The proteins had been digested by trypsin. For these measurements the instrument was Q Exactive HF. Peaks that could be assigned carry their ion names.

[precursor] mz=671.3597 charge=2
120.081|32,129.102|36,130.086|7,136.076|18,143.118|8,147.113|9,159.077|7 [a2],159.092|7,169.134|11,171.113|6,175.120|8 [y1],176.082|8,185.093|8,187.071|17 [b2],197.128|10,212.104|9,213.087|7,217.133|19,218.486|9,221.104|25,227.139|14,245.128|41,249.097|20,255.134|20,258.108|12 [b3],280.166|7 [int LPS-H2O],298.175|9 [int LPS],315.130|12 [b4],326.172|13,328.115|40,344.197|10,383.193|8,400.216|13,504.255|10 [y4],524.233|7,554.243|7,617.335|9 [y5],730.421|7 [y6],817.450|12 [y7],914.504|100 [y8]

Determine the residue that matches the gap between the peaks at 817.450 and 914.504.
The step is 97.054; proline (P) has residue mass 97.053 and matches it.

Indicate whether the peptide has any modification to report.
No, nothing to report.

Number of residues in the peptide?
It has 13 residues.

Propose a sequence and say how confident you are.
GEAGLPSLLSNQR
How sure: 99%
Other possibilities: -

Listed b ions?
b2, b3 and b4.